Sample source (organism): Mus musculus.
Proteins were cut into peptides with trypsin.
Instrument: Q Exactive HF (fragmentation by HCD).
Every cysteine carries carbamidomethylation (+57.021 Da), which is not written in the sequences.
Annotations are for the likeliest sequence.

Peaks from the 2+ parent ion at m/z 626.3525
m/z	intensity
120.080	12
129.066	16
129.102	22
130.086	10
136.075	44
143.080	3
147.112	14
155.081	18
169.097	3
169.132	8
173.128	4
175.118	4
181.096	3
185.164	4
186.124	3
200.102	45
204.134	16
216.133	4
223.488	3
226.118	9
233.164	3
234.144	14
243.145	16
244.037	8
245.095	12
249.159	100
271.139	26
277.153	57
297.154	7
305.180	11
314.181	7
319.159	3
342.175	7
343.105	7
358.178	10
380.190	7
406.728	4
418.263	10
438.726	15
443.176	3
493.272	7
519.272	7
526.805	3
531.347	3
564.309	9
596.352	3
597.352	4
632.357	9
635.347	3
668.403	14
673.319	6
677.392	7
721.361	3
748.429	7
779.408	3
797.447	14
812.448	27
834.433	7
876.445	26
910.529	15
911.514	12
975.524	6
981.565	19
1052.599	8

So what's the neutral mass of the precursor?
1250.690 Da. Working: subtract the proton mass 1.00728 from the m/z, then multiply by 2.

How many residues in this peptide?
Peptide length = 13 residues.

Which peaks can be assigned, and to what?
147.112  y(1) +K
234.144  y(2) +S
305.180  y(3) +A
418.263  y(4) +L
531.347  y(5) +L
668.403  y(6) +H
797.447  y(7) +E
910.529  y(8) +L
981.565  y(9) +A
1052.599  y(10) +A
526.805  y(10)^2
129.066  b(2) +AG
200.102  b(3) +A
271.139  b(4) +A
342.175  b(5) +A
721.361  b(8) +LEH
834.433  b(9) +L
129.102  y(1)-H2O
130.086  y(1)-NH3
216.133  y(2)-H2O
243.145  a(4)
314.181  a(5)
380.190  int(LEH)
493.272  int(LEHL)

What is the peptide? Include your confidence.
AGAAALEHLLASK (99%)

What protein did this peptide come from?
Centrosomal protein of 131 kDa (Cep131, Q62036), residues 282 to 294.